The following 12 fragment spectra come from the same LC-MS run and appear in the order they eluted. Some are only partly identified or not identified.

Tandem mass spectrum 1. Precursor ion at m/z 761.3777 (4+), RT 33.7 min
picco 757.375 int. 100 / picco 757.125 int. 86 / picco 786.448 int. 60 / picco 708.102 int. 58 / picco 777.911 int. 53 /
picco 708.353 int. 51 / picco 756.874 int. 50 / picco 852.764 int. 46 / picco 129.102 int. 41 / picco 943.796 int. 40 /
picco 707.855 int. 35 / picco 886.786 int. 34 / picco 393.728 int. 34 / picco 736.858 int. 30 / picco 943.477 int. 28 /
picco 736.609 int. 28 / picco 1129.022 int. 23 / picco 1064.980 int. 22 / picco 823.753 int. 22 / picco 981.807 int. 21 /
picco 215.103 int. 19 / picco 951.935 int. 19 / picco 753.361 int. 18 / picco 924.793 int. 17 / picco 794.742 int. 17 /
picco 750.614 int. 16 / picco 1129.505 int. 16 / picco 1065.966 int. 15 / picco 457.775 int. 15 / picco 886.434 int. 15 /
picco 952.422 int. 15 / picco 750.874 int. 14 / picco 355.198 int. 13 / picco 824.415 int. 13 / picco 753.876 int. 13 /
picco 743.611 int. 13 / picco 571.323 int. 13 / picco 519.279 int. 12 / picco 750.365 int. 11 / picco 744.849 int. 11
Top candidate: VDGNTSSPSKEEEKPSTEPEKPSVVTQR, probability 0.90
Formula: C126H208N36O51; Theoretical neutral mass: 3041.4789 Da; Intensity explained: 73%; Protein: Ataxin-2 homolog (ath1, Q9USW1); Position in protein: 387-414; Observed mass: 3041.482 Da
Fragment annotation:
mz,ion
215.103,b2
355.198,internal EKP
393.728,y7++
457.775,y8++
707.855,y26++++
708.102,y26++++ isotope
708.353,y26++++ 2nd isotope
736.609,y27++++
736.858,y27++++ isotope
744.849,b14++
756.874,p-H2O++++
757.125,p-NH3++++
757.375,p-NH3++++ isotope
777.911,y14++
786.448,y7
794.742,y21+++
823.753,y22+++
852.764,y23+++
943.477,y26+++
951.935,b18++
981.807,y27+++
1064.980,b20++
1129.022,b21++

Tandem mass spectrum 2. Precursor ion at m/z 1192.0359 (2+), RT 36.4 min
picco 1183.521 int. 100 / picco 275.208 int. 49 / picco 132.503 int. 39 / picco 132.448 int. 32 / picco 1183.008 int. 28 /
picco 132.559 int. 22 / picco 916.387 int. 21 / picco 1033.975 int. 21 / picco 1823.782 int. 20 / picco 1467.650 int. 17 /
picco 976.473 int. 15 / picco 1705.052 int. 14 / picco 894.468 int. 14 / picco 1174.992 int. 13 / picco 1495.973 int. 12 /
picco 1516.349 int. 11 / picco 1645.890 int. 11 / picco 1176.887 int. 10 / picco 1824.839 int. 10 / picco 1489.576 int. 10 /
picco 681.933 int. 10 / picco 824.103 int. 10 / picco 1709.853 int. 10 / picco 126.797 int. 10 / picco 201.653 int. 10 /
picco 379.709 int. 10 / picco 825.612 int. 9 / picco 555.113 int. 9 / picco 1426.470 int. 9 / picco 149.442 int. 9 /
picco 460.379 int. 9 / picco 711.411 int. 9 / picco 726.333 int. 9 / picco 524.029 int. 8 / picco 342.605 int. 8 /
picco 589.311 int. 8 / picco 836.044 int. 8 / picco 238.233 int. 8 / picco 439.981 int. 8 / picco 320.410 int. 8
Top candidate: NSDDKDQLTENNDNLYNDKK, probability 0.90
Formula: C96H151N29O42; Theoretical neutral mass: 2382.0571 Da; Intensity explained: 42%; Protein: Pre-mRNA-splicing factor sap145 (sap145, Q9UUI3); Position in protein: 55-74; Observed mass: 2382.057 Da
Fragment annotation:
mz,ion
275.208,y2
894.468,y7
916.387,b8
976.473,y16++
1033.975,y17++
1183.008,p-H2O++
1183.521,p-NH3++
1467.650,y12
1489.576,b13

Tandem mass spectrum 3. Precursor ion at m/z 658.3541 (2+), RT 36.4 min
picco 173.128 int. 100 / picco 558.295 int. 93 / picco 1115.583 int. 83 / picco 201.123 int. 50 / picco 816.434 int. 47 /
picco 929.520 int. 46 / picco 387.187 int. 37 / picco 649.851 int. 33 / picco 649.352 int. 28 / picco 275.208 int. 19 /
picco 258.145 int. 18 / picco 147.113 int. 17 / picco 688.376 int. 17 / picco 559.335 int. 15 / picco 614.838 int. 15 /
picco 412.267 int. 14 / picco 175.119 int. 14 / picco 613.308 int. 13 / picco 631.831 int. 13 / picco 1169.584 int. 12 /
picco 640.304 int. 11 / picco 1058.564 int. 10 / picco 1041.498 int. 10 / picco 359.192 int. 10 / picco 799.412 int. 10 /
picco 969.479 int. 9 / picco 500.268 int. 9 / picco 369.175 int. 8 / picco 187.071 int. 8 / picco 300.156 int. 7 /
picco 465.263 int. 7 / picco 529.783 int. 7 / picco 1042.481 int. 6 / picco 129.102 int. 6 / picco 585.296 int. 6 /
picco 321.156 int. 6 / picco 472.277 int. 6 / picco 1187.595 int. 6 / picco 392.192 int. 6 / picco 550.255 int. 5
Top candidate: SLGEIQEFHKK, probability 0.99
Formula: C59H94N16O18; Theoretical neutral mass: 1314.6932 Da; Intensity explained: 89%; Protein: Pre-mRNA-splicing factor sap61 (sap61, O59706); Position in protein: 88-98; Observed mass: 1314.694 Da
Fragment annotation:
mz,ion
129.102,y1-H2O
147.113,y1
173.128,a2
187.071,internal GE
201.123,b2
258.145,b3
275.208,y2
300.156,internal LGE
359.192,a4
369.175,b4-H2O
387.187,b4
412.267,y3
465.263,y7++
472.277,a5
500.268,b5
529.783,y8++
558.295,y9++
559.335,y4
585.296,b10++
614.838,y10++
649.352,p-H2O++
649.851,p-H2O++ isotope
688.376,y5
799.412,y6-NH3
816.434,y6
929.520,y7
1041.498,b9
1058.564,y8
1115.583,y9
1169.584,b10

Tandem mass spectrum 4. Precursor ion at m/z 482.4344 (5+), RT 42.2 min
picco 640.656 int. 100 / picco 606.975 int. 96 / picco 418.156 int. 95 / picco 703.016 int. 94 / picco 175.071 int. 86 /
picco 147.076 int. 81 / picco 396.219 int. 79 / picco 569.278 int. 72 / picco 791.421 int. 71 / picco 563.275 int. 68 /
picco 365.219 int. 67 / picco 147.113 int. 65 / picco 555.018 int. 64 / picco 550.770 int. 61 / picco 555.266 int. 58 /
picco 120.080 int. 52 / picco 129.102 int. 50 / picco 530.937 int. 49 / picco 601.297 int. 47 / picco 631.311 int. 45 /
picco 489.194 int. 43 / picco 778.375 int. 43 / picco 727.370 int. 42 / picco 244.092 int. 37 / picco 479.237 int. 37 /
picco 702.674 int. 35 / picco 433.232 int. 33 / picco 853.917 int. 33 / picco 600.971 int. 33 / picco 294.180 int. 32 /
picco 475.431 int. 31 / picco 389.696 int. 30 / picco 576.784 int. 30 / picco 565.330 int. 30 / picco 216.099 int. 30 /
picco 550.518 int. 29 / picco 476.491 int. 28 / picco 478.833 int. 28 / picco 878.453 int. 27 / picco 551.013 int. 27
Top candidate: SSQDATIDHHLTSHSPESIAFK, probability 0.99
Formula: C103H158N30O37; Theoretical neutral mass: 2407.1404 Da; Intensity explained: 62%; Protein: Histone-lysine N-methyltransferase, H3 lysine-36 specific (set2, O14026); Position in protein: 679-700; Observed mass: 2407.136 Da
Fragment annotation:
mz,ion
120.080,imm. F
129.102,y1-H2O
147.076,a2
147.113,y1
175.071,b2
216.099,internal SQ
244.092,internal QD
294.180,y2
365.219,y3
396.219,y7++
418.156,b4
478.833,p-H2O^5
489.194,b5
530.937,y14+++
565.330,y5
569.278,y15+++
606.975,y16+++
640.656,y17+++
702.674,y19+++
727.370,y13++
791.421,y7
878.453,y8

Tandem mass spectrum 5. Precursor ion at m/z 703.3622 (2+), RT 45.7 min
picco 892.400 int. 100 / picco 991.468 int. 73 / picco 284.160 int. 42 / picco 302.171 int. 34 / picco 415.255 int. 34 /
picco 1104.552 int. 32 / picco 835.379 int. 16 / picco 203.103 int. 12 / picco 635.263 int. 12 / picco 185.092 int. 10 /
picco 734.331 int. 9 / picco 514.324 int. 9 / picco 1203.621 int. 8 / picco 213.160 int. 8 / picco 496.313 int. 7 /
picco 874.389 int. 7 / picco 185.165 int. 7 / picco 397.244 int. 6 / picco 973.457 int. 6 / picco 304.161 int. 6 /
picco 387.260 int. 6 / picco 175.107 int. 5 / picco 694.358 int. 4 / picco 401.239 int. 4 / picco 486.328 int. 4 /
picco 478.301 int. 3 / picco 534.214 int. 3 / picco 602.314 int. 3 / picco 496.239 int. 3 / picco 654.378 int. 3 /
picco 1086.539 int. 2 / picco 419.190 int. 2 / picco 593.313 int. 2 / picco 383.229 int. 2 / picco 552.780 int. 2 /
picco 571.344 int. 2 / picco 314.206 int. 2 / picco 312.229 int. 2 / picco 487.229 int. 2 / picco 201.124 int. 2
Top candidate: TTVIVGTVTDDER, probability 0.99
Formula: C58H100N16O24; Theoretical neutral mass: 1404.7096 Da; Intensity explained: 98%; Protein: Large ribosomal subunit protein eL18B (rpl1802, Q8TFH1); Position in protein: 81-93; Observed mass: 1404.710 Da
Fragment annotation:
mz,ion
175.107,a2
185.092,b2-H2O
185.165,internal VI-CO
201.124,internal TV
203.103,b2
213.160,internal VI
284.160,b3-H2O
302.171,b3
304.161,y2
312.229,internal VIV
314.206,internal TVI
387.260,a4
397.244,b4-H2O
415.255,b4
419.190,y3
486.328,a5
487.229,y9-H2O++
496.239,y9++
496.313,b5-H2O
514.324,b5
534.214,y4
552.780,y10++
571.344,b6
593.313,y11-H2O++
602.314,y11++
635.263,y5
654.378,b7-H2O
694.358,p-H2O++
734.331,y6
835.379,y7
874.389,y8-H2O
892.400,y8
973.457,y9-H2O
991.468,y9
1086.539,y10-H2O
1104.552,y10
1203.621,y11

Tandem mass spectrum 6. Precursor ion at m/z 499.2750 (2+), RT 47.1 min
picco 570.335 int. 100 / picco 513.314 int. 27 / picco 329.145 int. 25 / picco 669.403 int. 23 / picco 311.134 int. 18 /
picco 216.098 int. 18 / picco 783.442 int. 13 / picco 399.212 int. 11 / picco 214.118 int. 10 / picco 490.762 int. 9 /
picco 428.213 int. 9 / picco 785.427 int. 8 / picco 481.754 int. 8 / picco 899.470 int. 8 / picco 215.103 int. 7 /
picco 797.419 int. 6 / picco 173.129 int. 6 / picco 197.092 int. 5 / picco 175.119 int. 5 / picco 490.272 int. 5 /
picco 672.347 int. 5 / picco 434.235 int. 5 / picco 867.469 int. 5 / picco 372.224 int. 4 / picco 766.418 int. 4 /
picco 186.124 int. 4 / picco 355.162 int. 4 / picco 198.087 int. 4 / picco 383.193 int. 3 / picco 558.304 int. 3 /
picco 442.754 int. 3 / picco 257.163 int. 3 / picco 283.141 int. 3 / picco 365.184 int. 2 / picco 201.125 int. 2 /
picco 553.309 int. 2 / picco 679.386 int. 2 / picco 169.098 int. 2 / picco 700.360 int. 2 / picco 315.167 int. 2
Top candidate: (ac)-ATNVGPQIR, probability 0.99
Formula: C42H72N14O14; Theoretical neutral mass: 996.5352 Da; Intensity explained: 77%; Protein: Small ribosomal subunit protein uS11A (rps1401, P0CT56); Position in protein: 2-10; Observed mass: 996.535 Da
Fragment annotation:
mz,ion
175.119,y1
197.092,b2-H2O
198.087,internal TN-H2O
215.103,b2
216.098,internal TN
257.163,y4++
283.141,internal GPQ
311.134,b3-H2O
315.167,internal TNV
329.145,b3
428.213,b4
434.235,y8-NH3++
442.754,y8++
490.272,p-H2O++
490.762,p-NH3++
513.314,y4
553.309,y5-NH3
570.335,y5
669.403,y6
766.418,y7-NH3
783.442,y7
867.469,y8-NH3
Further peaks fit a co-eluting peptide: VNINWPQK [z=2] - b2 214.118, y3 372.224, y4 558.304, y5 672.347, y6 785.427, y7 899.470

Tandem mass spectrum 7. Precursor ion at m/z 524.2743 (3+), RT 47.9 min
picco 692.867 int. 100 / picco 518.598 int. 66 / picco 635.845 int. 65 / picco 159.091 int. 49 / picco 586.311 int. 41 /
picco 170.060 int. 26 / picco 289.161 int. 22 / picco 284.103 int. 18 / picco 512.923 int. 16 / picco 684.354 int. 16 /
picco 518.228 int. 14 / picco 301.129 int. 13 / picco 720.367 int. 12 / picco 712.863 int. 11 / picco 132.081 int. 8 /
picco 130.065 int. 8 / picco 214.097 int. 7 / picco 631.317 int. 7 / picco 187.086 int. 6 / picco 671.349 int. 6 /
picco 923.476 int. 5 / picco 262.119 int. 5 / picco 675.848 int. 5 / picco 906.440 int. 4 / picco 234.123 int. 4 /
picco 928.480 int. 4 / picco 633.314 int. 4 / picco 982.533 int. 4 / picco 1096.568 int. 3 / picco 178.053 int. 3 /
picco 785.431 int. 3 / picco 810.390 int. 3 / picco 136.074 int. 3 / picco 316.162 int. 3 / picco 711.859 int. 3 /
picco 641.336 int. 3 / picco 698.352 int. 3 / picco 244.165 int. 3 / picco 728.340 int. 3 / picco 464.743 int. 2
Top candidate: WNVSRPSLLNDNR, probability 0.99
Formula: C67H107N23O21; Theoretical neutral mass: 1569.8012 Da; Intensity explained: 74%; Protein: Pre-mRNA-splicing factor spp42 (spp42, O14187); Position in protein: 1661-1673; Observed mass: 1569.801 Da
Fragment annotation:
mz,ion
159.091,imm. W
284.103,b2-NH3
289.161,y2
301.129,b2
316.162,y5++
464.743,y8++
518.228,y4
518.598,p-NH3+++
586.311,y10++
631.317,y5
633.314,b11-NH3++
635.845,y11++
684.354,y12-NH3++
692.867,y12++
810.390,b7-NH3
923.476,b8-NH3
928.480,y8

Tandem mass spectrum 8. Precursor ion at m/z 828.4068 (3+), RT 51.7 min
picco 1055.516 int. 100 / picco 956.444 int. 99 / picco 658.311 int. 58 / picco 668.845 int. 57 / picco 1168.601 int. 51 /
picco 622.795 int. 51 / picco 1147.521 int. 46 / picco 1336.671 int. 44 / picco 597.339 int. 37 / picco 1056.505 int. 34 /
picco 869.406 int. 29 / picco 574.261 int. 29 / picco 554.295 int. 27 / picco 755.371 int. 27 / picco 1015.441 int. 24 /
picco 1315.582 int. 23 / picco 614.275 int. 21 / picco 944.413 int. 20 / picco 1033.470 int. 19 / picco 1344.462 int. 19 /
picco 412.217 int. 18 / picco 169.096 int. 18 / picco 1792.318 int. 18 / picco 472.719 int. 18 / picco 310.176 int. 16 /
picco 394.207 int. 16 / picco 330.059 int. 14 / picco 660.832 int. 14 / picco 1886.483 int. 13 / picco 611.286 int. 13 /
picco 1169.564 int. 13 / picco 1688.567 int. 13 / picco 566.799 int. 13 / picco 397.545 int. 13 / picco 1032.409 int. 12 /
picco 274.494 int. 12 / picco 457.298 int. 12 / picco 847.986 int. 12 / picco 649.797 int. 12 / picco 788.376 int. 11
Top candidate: NPTVSSTTSSANPAIVSNGGSPFYK, probability 0.90
Formula: C107H167N29O39; Theoretical neutral mass: 2482.1976 Da; Intensity explained: 53%; Protein: GYF domain-containing protein mpd2 (mpd2, O36025); Position in protein: 93-117; Observed mass: 2482.199 Da
Fragment annotation:
mz,ion
169.096,internal PA
310.176,y2
394.207,b4-H2O
412.217,b4
554.295,y4
668.845,y13++
755.371,y7
788.376,b8
869.406,y8
956.444,y9
1033.470,b11
1055.516,y10
1147.521,b12
1168.601,y11
1336.671,y13

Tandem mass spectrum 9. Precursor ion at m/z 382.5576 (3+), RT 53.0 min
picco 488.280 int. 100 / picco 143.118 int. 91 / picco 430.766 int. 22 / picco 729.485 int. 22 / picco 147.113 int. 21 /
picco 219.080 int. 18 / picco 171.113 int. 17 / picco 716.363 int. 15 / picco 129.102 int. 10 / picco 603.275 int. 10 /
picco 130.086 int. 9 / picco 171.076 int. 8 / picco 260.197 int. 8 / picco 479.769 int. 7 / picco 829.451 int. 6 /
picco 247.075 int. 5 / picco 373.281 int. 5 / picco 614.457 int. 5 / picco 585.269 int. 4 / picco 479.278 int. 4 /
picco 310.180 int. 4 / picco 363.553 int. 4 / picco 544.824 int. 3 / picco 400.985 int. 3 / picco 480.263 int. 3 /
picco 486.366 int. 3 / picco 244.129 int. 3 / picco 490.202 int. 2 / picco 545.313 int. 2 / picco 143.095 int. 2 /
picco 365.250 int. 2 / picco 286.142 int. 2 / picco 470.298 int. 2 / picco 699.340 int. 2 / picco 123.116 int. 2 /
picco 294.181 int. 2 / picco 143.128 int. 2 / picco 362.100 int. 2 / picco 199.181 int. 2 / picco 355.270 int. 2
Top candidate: GLDMDKLIIK, probability 0.99
Formula: C51H92N12O15S; Theoretical neutral mass: 1144.6526 Da; Intensity explained: 84%; Observed mass: 1144.651 Da
Fragment annotation:
mz,ion
129.102,y1-H2O
130.086,y1-NH3
143.118,a2
147.113,y1
171.113,b2
219.080,internal DM-CO
244.129,internal DK
247.075,internal DM
260.197,y2
286.142,b3
355.270,y3-H2O
362.100,internal DMD
363.553,y9+++
365.250,y6++
373.281,y3
430.766,y7++
470.298,internal DKLI
479.278,y8-H2O++
479.769,y8-NH3++
486.366,y4
488.280,y8++
544.824,y9++
614.457,y5
729.485,y6

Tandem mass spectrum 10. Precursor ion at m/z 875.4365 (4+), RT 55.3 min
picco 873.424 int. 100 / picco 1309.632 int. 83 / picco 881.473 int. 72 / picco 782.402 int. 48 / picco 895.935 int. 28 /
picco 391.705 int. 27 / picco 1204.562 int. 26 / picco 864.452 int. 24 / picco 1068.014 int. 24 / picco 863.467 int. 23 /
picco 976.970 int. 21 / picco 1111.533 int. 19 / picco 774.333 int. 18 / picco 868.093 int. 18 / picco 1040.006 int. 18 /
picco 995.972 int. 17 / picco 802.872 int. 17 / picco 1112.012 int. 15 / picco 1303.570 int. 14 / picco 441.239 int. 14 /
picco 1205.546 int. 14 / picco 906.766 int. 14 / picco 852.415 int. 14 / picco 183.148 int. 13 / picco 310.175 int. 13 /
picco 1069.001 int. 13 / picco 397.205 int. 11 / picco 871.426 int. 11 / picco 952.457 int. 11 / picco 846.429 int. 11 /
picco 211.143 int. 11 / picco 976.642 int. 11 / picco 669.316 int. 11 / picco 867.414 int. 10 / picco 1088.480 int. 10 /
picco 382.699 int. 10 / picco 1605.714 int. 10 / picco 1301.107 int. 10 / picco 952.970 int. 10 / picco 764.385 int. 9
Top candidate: EKEPANLVPLGESGSSLSVSTINTSNLPDHDYK, probability 0.90
Formula: C150H240N40O56; Theoretical neutral mass: 3497.7162 Da; Intensity explained: 81%; Protein: U2 snRNP component ist3 (cwf29, O94290); Position in protein: 116-148; Observed mass: 3497.717 Da
Fragment annotation:
mz,ion
183.148,internal PL-CO
211.143,internal PL
310.175,y2
382.699,b7-H2O++
391.705,b7++
397.205,internal PLGE
441.239,b8++
669.316,b6
764.385,b7-H2O
774.333,y6
782.402,b7
802.872,y14++
846.429,b17-NH3++
852.415,y15++
863.467,b8-H2O
864.452,b8-NH3
873.424,y25+++
881.473,b8
895.935,y16++
952.457,y17++
995.972,y18++
1068.014,y20++
1088.480,y9
1111.533,y21++
1204.562,y23++
1301.107,y25-NH3++
1303.570,y11
1309.632,y25++

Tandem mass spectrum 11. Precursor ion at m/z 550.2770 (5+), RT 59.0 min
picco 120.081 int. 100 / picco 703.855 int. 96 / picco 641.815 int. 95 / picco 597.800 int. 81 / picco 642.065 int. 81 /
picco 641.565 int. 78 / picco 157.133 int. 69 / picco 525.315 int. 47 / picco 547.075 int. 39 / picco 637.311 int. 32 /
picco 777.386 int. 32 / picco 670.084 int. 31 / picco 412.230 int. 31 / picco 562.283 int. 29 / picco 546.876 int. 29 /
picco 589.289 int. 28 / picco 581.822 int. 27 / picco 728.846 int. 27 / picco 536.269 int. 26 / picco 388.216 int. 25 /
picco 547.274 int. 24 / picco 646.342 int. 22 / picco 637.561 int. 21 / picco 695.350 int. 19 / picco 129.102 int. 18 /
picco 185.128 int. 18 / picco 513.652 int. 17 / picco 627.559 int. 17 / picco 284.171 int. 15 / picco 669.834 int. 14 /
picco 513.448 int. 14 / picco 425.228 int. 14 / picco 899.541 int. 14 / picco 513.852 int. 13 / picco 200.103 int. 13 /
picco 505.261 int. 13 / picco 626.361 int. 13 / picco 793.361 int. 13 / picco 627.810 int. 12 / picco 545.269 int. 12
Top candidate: ALGHLKEMENAFDEFKNFTIQHK, probability 0.99
Formula: C124H187N33O36S; Theoretical neutral mass: 2746.3537 Da; Intensity explained: 60%; Protein: Elongator complex protein 1 (elp1, O59704); Position in protein: 891-913; Observed mass: 2746.349 Da
Fragment annotation:
mz,ion
120.081,imm. F
129.102,y1-H2O
157.133,a2
185.128,b2
284.171,y2
388.216,y9+++
412.230,y3
505.261,b9++
525.315,y4
546.876,p-NH3^5
547.075,p-NH3^5 isotope
547.274,p-NH3^5 2nd isotope
562.283,b10++
581.822,y9++
589.289,b11-NH3++
597.800,b11++
626.361,y5
646.342,y10++
703.855,y11++
728.846,b13++
777.386,y12++
793.361,b14++

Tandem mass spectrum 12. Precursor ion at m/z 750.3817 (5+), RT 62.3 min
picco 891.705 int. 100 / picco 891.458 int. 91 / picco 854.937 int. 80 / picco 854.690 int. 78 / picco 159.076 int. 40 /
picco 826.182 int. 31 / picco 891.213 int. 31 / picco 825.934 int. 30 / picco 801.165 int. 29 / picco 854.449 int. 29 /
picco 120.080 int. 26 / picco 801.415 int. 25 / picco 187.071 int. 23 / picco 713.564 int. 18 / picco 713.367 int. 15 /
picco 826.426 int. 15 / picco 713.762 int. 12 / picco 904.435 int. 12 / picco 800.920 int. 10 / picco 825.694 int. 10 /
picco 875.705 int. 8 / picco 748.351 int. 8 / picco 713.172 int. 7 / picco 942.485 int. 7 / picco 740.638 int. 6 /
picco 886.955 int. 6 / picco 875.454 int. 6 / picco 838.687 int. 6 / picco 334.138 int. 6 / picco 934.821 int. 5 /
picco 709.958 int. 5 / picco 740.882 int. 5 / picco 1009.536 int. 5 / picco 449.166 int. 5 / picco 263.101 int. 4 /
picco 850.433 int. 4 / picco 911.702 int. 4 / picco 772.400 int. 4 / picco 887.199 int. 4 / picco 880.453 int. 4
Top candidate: DAFDVNQRPTFLGM(ox)GAKPVDSELTELDIWKNPK, probability 0.60
Observed mass: 3746.872 Da
Fragment annotation:
mz,ion
120.080,imm. F
159.076,a2
187.071,b2
334.138,b3
449.166,b4
934.821,y25+++
942.485,y16++

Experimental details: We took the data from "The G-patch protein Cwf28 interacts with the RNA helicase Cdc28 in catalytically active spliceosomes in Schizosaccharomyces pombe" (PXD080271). The sample originates from Schizosaccharomyces pombe. Sample details: strain: h- cwf28-TAP::KanMX4; genotype: Cwf28 C-terminally TAP-tagged; material: tandem affinity purification eluate from cells; treatment: bait: Cwf28-TAP; medium: YE + 5S, 32 °C; extract: tandem affinity purification, tryptic digest. Peptides were produced with trypsin as the protease. Tandem mass spectra were obtained on LTQ Orbitrap Elite by means of HCD fragmentation.